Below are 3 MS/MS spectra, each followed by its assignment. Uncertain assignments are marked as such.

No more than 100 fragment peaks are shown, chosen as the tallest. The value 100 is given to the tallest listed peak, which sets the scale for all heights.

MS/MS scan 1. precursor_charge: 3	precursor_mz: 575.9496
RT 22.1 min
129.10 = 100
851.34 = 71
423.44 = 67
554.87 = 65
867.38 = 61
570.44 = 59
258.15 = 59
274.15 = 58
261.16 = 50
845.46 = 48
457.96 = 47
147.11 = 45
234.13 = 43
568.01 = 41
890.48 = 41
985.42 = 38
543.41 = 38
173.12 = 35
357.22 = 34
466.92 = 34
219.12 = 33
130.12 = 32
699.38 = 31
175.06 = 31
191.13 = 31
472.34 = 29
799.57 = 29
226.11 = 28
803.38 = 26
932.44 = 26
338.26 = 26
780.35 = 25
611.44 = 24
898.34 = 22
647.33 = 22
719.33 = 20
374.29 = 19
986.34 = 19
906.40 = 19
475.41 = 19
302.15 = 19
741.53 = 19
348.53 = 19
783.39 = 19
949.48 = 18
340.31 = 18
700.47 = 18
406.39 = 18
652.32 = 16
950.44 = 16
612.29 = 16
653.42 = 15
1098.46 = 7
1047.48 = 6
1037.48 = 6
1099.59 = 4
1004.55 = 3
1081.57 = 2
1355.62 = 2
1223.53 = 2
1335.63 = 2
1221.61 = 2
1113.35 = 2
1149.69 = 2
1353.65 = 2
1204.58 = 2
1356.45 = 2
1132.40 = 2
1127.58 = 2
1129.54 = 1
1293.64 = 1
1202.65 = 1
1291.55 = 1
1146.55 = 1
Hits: {"KNKEQLSDMM[Oxidation]MINK": "low, 60%", "KNKEQLSDMMM[Oxidation]INK": "very low, 35%"}
Source protein: Ras GTPase-activating-like protein IQGAP1 (IQGAP1, P46940) | Position in protein: 940-953 | Organism: Homo sapiens
Peak assignments (top candidate): 147.11 -> y1 +K; 261.16 -> y2 +N; 374.29 -> y3 +I; 652.32 -> y5 +M[Oxidation]M; 783.39 -> y6 +M; 898.34 -> y7 +D; 985.42 -> y8 +S; 1098.46 -> y9 +L; 1355.62 -> y11 +EQ; 799.57 -> y13 2+ +NK; 741.53 -> b6; 1221.61 -> b10; 611.44 -> b10 2+; 129.10 -> y1-H2O; 1081.57 -> y9-NH3; 226.11 -> b2-NH3; 1335.63 -> b11-NH3; 472.34 -> b8 2+ or a4; 986.34 -> y8 M+1; 1099.59 -> y9 M+1; 1356.45 -> y11 M+1

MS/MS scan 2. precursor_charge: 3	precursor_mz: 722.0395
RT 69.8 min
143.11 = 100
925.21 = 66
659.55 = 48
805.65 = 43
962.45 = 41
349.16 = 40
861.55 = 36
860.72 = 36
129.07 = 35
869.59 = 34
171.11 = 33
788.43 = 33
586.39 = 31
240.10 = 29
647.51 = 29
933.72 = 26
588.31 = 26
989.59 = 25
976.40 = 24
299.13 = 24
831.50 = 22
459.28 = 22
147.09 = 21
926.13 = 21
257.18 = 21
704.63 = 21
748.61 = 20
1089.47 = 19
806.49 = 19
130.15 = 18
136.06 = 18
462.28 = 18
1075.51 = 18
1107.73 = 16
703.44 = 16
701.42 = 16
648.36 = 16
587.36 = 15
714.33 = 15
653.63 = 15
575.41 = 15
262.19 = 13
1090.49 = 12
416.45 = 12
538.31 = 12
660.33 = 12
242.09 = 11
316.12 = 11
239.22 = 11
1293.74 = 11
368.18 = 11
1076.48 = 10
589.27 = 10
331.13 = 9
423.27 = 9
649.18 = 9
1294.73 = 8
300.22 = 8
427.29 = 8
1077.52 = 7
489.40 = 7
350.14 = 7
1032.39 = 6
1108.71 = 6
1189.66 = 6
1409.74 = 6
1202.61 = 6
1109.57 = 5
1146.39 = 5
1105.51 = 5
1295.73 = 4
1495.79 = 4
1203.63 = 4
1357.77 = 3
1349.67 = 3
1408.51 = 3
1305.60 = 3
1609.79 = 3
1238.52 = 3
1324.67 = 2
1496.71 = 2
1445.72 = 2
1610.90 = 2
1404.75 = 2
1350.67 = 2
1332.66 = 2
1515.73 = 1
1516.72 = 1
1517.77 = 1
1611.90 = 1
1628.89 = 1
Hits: {"GLQQQNSDWYLKQLLSDK": "very high, 99%"}
Elemental formula: C96H150N26O31 | Source protein: Ras GTPase-activating-like protein IQGAP1 (IQGAP1, P46940) | Position in protein: 337-354 | Organism: Homo sapiens | Order taken from the database: G1-L2, S7-D8, Y10-L11
Peak assignments: 147.09 -> y1 +K; 262.19 -> y2 +D; 349.16 -> y3 +S; 462.28 -> y4 +L; 575.41 -> y5 +L; 703.44 -> y6 +Q; 831.50 -> y7 +K; 416.45 -> y7 2+; 1107.73 -> y9 +YL; 1293.74 -> y10 +W; 647.51 -> y10 2+; 1495.79 -> y12 +SD; 748.61 -> y12 2+; 1609.79 -> y13 +N; 805.65 -> y13 2+; 869.59 -> y14 2+ +Q; 933.72 -> y15 2+ +Q; 171.11 -> b2 +GL; 299.13 -> b3 +Q; 427.29 -> b4 +Q; 129.07 -> y1-H2O; 331.13 -> y3-H2O; 538.31 -> b5-NH3; 1202.61 -> b10-H2O; 143.11 -> a2; 136.06 -> immonium Y; 350.14 -> y3 M+1; 1108.71 -> y9 M+1; 1203.63 -> b10-H2O M+1; 1294.73 -> y10 M+1; 1496.71 -> y12 M+1; 1610.90 -> y13 M+1

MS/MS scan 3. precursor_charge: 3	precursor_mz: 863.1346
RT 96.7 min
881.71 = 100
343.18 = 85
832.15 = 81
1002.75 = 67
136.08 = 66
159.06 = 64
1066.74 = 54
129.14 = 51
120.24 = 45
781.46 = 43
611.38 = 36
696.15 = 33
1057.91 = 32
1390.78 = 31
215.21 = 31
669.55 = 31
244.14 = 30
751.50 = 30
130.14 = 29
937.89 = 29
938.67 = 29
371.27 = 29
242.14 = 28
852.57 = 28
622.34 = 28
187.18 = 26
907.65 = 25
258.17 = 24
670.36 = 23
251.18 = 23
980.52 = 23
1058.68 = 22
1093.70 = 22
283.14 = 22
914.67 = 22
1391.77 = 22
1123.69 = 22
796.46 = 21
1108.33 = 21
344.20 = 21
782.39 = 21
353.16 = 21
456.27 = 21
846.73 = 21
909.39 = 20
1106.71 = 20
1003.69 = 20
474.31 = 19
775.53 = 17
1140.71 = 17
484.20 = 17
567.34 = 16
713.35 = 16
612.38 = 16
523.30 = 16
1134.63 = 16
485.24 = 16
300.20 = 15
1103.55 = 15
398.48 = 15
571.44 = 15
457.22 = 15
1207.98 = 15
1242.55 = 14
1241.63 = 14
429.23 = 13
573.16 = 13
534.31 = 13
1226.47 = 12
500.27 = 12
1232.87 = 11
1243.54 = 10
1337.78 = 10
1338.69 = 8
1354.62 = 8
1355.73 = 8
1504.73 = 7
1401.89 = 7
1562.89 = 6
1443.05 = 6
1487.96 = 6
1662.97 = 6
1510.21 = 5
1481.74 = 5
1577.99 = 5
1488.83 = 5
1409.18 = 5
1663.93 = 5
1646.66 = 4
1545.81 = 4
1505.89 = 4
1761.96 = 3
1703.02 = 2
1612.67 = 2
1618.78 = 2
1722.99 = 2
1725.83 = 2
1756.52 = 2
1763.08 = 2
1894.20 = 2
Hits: {"VDQIQEIVTGNPTVIKMVVSFNR": "very high, 99%"}
Elemental formula: C114H191N31O35S | Source protein: Ras GTPase-activating-like protein IQGAP1 (IQGAP1, P46940) | Position in protein: 1038-1060 | Organism: Homo sapiens | Order taken from the database: V1-D2, P12-V14, M17-V18, S20-R23
Peak assignments: 523.30 -> y4; 622.34 -> y5 +V; 852.57 -> y7 +MV; 980.52 -> y8 +K; 1093.70 -> y9 +I; 1390.78 -> y12 +PTV; 696.15 -> y12 2+; 1504.73 -> y13 +N; 781.46 -> y14 2+ +G; 1662.97 -> y15 +T; 832.15 -> y15 2+; 1761.96 -> y16 +V; 881.71 -> y16 2+; 937.89 -> y17 2+ +I; 1002.75 -> y18 2+ +E; 1066.74 -> y19 2+ +Q; 215.21 -> b2 +VD; 343.18 -> b3 +Q; 456.27 -> b4 +I; 713.35 -> b6 +QE; 1487.96 -> y13-NH3; 567.34 -> b5-NH3; 187.18 -> a2; 120.24 -> immonium F; 1391.77 -> y12 M+1; 1488.83 -> y13-NH3 M+1; 1505.89 -> y13 M+1; 1663.93 -> y15 M+1; 1763.08 -> y16 M+1

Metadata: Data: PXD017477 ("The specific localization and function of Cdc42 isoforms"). Sampled organism(s): Homo sapiens. Protease used: trypsin. Recorded with HCD fragmentation (instrument: Orbitrap Fusion). MS2 resolution: low (0.5 m/z tolerance).